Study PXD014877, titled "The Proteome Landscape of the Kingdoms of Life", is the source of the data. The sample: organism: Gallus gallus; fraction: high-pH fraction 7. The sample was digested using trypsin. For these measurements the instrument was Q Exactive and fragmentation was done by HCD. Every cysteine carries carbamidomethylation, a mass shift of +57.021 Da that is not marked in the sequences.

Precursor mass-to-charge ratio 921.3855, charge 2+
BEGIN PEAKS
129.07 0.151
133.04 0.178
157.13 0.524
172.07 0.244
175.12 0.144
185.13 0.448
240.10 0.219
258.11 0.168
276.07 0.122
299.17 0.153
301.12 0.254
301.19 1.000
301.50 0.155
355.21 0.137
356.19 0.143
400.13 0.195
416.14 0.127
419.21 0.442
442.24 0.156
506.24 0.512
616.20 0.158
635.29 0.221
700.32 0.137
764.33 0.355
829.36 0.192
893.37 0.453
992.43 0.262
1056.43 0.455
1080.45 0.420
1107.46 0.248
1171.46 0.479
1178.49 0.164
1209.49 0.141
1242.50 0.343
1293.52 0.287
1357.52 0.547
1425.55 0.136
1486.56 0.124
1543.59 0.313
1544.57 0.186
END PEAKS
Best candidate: ALNGEDADYEEESPM(ox)R
Assignment confidence: high, 90%
Modifications: oxidation on M15
Formula: C74H112N20O33S
Theoretical neutral mass: 1840.7421 Da
Mass error: +7.8 ppm
Backbone bonds with an ion: 13 of 15
From protein: Spindle and kinetochore associated complex subunit 3 (SKA3, A0A8V0XP12)
Protein positions: 28-43
Organism: Gallus gallus
Neutral mass: 1840.756 Da
Fragment assignments: 175.12 = y1 +R; 419.21 = y3 +PM(ox); 506.24 = y4 +S; 635.29 = y5 +E; 764.33 = y6 +E; 893.37 = y7 +E; 1056.43 = y8 +Y; 1171.46 = y9 +D; 1242.50 = y10 +A; 1357.52 = y11 +D; 1486.56 = y12 +E; 1543.59 = y13 +G; 185.13 = b2 +AL; 299.17 = b3 +N; 356.19 = b4 +G; 355.21 = y3-CH4SO; 442.24 = y4-CH4SO; 700.32 = y6-CH4SO; 992.43 = y8-CH4SO; 1107.46 = y9-CH4SO; 1293.52 = y11-CH4SO; 157.13 = a2; 172.07 = int NG; 301.12 = int NGE; 416.14 = int NGED